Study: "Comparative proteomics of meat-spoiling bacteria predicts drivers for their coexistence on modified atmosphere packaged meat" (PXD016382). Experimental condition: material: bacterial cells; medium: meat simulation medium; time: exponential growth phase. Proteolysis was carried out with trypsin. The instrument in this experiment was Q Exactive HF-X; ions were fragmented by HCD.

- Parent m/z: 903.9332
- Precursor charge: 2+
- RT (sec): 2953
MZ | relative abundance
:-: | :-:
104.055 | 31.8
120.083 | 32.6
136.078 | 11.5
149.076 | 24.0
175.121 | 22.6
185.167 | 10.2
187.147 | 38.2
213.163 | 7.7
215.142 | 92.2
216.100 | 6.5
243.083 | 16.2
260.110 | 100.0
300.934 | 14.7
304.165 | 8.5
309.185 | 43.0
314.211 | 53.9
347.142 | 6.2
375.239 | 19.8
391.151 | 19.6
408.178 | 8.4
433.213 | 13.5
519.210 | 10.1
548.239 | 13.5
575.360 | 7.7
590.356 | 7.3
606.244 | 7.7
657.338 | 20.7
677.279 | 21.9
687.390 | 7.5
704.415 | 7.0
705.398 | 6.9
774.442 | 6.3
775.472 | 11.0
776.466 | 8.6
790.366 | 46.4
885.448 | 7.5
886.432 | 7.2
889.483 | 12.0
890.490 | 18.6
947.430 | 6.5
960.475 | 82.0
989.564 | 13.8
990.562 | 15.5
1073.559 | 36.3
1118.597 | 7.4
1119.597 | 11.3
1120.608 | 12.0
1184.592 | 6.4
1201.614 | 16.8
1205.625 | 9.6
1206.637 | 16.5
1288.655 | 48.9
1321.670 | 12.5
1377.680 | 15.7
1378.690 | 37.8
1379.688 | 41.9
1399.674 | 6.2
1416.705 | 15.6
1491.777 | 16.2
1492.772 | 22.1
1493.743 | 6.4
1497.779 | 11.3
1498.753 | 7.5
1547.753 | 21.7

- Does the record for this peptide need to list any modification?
  The answer is no.

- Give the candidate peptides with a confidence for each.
  MQMQSQLGIIEDEER - 0.99

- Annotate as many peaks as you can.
  - Imm-M, 104.06
- y1, 175.12
- int QS, 216.10
- b2-NH3, 243.08
- b2, 260.11
- y2, 304.17
- int MQS, 347.14
- b3, 391.15
- y3, 433.21
- b4, 519.21
- y4, 548.24
- b5, 606.24
- y5, 677.28
- y6, 790.37
- y7-H2O, 885.45
- y7-NH3, 886.43
- y8, 960.48
- y9, 1073.56
- y10-NH3, 1184.59
- y10, 1201.61
- y11, 1288.66
- y12-NH3, 1399.67
- y12, 1416.71
- y13, 1547.75

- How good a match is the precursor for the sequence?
  By calculation the m/z is 903.9217, which means an error of +12.8 ppm.

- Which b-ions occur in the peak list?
  b2, b3, b4 and b5.

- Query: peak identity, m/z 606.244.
  m/z 606.244: b5, the first 5 residues (MQMQS), charge 1+.